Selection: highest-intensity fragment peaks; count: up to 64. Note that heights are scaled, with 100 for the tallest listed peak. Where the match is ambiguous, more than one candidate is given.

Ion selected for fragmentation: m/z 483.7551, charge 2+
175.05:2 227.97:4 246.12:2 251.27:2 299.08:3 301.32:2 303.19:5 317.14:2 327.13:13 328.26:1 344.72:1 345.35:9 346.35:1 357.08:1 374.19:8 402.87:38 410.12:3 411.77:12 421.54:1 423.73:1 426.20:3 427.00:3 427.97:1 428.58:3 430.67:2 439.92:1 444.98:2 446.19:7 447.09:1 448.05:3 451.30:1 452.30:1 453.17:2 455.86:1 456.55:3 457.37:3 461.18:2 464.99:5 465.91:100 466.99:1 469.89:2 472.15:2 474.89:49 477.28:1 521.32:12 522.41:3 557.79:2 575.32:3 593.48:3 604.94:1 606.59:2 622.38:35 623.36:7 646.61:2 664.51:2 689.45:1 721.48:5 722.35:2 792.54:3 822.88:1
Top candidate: GSTVTFAQR - confident
Monoisotopic mass: 965.4930 Da
Precursor error: +2.7 ppm
Share of listed intensity explained: 55%
Cleavages seen: 7 of 8
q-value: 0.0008
Fragment assignments: 175.05 y1 | 303.19 y2 | 327.13 b4-H2O | 345.35 b4 | 374.19 y3 | 402.87 y7-H2O(2+) | 411.77 y7(2+) | 446.19 b5 | 447.09 b5 13C | 474.89 p-H2O(2+) | 521.32 y4 | 522.41 y4 13C | 575.32 b6-H2O | 593.48 b6 | 622.38 y5 | 623.36 y5 13C | 664.51 b7 | 721.48 y6 | 722.35 y6 13C | 792.54 b8

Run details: The digestion used trypsin. The mass spectrometer was LTQ Orbitrap Elite. Expect fragment mass errors of up to 0.5 m/z.